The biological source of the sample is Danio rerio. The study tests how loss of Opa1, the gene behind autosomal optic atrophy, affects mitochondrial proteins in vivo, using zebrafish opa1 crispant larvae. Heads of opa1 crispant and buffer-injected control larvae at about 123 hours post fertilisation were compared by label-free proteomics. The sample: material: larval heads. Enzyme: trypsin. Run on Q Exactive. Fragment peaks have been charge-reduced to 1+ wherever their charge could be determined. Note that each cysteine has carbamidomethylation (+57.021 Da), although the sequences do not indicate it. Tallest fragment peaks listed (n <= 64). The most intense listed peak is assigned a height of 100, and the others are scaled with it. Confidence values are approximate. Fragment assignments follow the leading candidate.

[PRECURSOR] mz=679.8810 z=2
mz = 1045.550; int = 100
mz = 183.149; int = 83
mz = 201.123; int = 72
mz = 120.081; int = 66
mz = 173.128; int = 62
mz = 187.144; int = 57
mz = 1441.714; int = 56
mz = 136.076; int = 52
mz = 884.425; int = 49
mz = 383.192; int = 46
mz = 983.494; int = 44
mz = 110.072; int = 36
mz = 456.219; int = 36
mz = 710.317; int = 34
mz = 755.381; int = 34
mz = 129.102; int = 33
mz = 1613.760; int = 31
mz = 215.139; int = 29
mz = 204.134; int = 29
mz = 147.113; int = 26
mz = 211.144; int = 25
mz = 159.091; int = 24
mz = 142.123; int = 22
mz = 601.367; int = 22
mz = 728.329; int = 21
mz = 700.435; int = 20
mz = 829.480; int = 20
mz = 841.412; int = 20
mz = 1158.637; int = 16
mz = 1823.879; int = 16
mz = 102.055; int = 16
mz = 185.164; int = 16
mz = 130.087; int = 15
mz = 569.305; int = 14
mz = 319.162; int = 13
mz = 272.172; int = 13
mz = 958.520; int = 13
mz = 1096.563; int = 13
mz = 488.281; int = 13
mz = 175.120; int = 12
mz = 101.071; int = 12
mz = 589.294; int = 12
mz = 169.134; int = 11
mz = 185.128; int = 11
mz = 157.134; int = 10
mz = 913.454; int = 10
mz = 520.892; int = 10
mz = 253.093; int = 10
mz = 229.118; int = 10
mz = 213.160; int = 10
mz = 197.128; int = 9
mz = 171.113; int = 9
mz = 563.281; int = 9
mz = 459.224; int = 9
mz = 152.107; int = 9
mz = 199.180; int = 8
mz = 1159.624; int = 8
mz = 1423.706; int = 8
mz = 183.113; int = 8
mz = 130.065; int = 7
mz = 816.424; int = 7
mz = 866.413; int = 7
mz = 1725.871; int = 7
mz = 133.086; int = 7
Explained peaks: y1 +R 175.120, y4 +EAL 488.281, y5 +L 601.367, y6 +V 700.435, y7 +E 829.480, y8 +E 958.520, y9 +S 1045.550, y10 +I 1158.637, b2 +SL 201.123, b2-H2O 183.113, a2 173.128, E immonium 102.055
Top candidate: SLISEEVLEALR (near certain, 99%)
Theoretical neutral mass: 1357.7453 Da
Matched intensity: 24%
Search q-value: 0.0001
Organism: Danio rerio
Observed mass: 1357.747 Da